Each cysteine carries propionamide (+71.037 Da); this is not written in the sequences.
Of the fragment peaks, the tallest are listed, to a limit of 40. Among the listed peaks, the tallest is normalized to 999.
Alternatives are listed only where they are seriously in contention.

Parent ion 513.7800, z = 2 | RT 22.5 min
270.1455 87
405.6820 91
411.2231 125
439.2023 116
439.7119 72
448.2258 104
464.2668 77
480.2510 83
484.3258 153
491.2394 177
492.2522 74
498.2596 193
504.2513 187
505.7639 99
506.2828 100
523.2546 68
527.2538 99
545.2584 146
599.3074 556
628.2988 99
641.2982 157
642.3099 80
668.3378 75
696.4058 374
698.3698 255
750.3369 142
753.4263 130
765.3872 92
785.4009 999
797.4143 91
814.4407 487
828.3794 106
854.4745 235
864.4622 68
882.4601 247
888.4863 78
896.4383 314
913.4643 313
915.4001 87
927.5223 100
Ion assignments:
y3 +YTK 411.2231
y4 +S 498.2596
y5 +T 599.3074
y6 +V 698.3698
y7 +S 785.4009
y8 +Q 913.4643
y4-H2O 480.2510
y8-NH3 896.4383
y8-H2O^2+ 448.2258
First choice: IQSVTSYTK, 99%
PTMs: none; Formula: C45H75N11O16; Precursor mass error: +6.0 ppm; Matched intensity: 41%; Cleavages seen: 6 of 8; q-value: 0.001; Protein match: Auxilin (DNAJC6, O75061); Protein's organism: Homo sapiens; Precursor neutral mass: 1025.545 Da; Residues whose order the peaks leave open: Y7-K9

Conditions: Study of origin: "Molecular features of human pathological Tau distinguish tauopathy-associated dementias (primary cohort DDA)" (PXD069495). The sample was obtained from Homo sapiens. Recorded for this sample: material: cerebral cortex; clinical group: chronic traumatic encephalopathy; extract: sarkosyl-insoluble fraction. Digest: trypsin. The instrument was timsTOF Pro.